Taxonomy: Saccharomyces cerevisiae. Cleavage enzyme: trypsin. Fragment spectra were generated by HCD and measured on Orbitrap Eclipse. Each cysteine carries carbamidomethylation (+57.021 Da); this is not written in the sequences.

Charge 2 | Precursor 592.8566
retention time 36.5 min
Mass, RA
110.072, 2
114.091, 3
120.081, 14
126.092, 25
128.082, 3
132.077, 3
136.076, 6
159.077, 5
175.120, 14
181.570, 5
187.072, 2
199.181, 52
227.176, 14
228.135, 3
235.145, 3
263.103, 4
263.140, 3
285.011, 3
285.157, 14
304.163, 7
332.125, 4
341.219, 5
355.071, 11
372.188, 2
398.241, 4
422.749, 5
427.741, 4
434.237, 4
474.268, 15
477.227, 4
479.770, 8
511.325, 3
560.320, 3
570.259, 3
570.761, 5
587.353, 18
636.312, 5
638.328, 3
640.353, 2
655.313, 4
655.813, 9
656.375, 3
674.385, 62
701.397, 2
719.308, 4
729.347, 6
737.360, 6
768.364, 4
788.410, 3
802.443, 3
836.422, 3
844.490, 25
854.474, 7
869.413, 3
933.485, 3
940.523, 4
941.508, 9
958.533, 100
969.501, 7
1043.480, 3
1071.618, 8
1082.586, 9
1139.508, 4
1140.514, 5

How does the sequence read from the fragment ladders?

Precursor record: m/z 592.8566 | charge 2+ | neutral mass 1183.699 Da.

y series, read from the C-terminus, starting from water plus a proton (19.018):
y1 175.120: +156.102 = R
y2 304.163: +129.043 = E
y ion 474.268: +170.105 = a gap that may be A + V, or G + L/I (this step gives no order)
y ion 587.353: +113.085 = L/I
y ion 674.385: +87.032 = S
y ion 844.490: +170.105 = a gap that may be A + V, or G + L/I (this step gives no order)
y ion 958.533: +114.043 = N
y ion 1071.618: +113.085 = L/I
Last y -> MH+ (whole peptide): 113.09 = L/I

b series (read from the N-terminus; start 1.007, a proton):
b2 227.176: +226.169 = a mass that would fit L/I + L/I
b3 341.219: +114.043 = N
b ion 511.325: +170.106 = a gap that may be A + V, or G + L/I (this step gives no order)

These singly charged ions give only part of the sequence: LLN[170.106 Da]SL[170.105 Da]ER. L is written for L/I.

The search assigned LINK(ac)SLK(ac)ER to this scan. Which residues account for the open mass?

- K(ac): calculated 170.106, observed 170.106
- K(ac): calculated 170.106, observed 170.105
The whole peptide comes to 1183.692 Da, against 1183.699 measured.

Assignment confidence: probable
Ions assigned:
126.09: K(ac)-NH3 immonium
175.12: y_1
199.18: a_2
227.18: b_2
228.14: int IN
285.16: int NK(ac)
304.16: y_2
341.22: b_3
372.19: int NK(ac)S
398.24: int INK(ac)
422.75: y_6 2+
474.27: y_3
479.77: y_7 2+
511.33: b_4
587.35: y_4
656.38: y_5-H2O
674.39: y_5
844.49: y_6
940.52: y_7-H2O
941.51: y_7-NH3
958.53: y_7
1071.62: y_8